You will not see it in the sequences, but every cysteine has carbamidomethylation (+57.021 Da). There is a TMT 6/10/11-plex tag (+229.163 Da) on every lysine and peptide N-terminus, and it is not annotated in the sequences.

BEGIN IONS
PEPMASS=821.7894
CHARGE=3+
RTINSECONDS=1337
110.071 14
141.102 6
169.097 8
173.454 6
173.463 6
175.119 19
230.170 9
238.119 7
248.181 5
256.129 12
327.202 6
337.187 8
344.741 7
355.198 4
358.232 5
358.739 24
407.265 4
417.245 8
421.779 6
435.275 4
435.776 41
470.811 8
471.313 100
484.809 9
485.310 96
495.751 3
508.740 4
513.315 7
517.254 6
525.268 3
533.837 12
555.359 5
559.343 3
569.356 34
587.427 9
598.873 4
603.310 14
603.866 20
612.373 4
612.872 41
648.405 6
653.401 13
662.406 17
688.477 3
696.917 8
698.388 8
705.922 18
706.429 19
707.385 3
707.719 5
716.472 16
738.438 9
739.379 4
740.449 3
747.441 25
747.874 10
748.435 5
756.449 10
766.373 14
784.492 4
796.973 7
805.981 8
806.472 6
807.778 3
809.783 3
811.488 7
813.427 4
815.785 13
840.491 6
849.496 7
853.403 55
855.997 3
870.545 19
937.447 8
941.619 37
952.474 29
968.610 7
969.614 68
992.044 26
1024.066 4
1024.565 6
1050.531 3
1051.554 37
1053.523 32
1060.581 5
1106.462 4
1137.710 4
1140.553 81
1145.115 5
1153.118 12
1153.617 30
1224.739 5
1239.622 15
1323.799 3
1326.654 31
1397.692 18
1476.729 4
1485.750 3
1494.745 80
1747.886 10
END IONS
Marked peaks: 485.310 (b5^2); 1140.553 (y10); 1494.745 (y14); 969.614 (b5); 853.403 (y7); 612.872 (b8^2); 435.776 (b4^2); 941.619 (a5); 569.356 (b7^2); 1053.523 (y9); 1326.654 (y12); 952.474 (y8); 747.441 (b11-H2O^2); 358.739 (b2^2); 603.866 (b8-H2O^2); 175.119 (y1); 870.545 (b4); 706.429 (b10^2 13C); 1397.692 (y13); 705.922 (b10^2); 662.406 (b9^2); 716.472 (b2); 1239.622 (y11); 603.310 (y5); 766.373 (y6); 815.785 (p-H2O^3); 653.401 (b9-H2O^2); 533.837 (b6^2); 256.129 (PAS internal); 747.874 (y14^2); 756.449 (b11^2); 1747.886 (y17); 587.427 (b1); 230.170 (tag ion); 696.917 (b10-H2O^2); 805.981 (b12^2); 169.097 (PA internal); 417.245 (y3); 796.973 (b12-H2O^2); 849.496 (b13^2); 238.119 (PAS-H2O internal); 1024.565 (b16^2 13C); 141.102 (PA-CO internal); 840.491 (b13-H2O^2); 1224.739 (b8); 1145.115 (b18^2); 355.198 (VPAS internal); 1024.066 (b16^2); 1137.710 (b7); 407.265 (b3^2); 1476.729 (y14-H2O); 1323.799 (b9); 688.477 (a2)
Call: KEPGVPASVSTVSYGELER
Assignment confidence: 0.99
Modified residues: only the fixed ones; Precursor mass error: +1.7 ppm; Cleavages seen: 16 of 18; Protein match: Isoform 2 of Myosin-14 (MYH14, Q7Z406-2); Neutral mass: 2462.346 Da; Order not fixed by the main ion series: G15-E16, L17-E18

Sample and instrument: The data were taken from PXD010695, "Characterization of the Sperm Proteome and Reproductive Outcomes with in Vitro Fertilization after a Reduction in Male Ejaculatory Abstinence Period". Source species: Homo sapiens. Experimental condition: material: sperm from semen; clinical group: normal. Digest: trypsin. Setup: Orbitrap Fusion, HCD.